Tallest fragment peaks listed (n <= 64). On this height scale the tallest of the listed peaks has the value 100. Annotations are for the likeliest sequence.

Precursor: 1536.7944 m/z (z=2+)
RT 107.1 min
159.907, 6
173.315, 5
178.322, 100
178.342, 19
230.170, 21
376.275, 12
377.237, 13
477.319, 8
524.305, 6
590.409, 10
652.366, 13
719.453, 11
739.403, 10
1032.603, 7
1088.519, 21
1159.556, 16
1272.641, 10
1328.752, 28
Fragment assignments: 376.28 y1; 477.32 y2; 590.41 y3; 719.45 y4; 1032.60 y7; 1328.75 y10; 377.24 b1; 524.31 b2; 652.37 b3; 739.40 b4; 1088.52 b7; 1159.56 b8; 1272.64 b9; 230.17 intact tag
Best match: (+229.16)-FFQSFSDALIDEDPQAALEELTK(+229.16) (99%)
Formula: C134[13C]8H216N28[15N]2O45; Cleavages seen: 13 of 22; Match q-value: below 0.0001; From protein: Protein SGT1 homolog (SUGT1, Q9Y2Z0); Residues: 14-36; Precursor neutral mass: 3071.574 Da

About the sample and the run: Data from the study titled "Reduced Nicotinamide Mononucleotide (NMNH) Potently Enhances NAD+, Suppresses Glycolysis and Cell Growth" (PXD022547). Species: Homo sapiens. Conditions of this sample: material: cultured cells. Peptides were generated by digestion with trypsin. Instrument and fragmentation method: Orbitrap Fusion Lumos, HCD.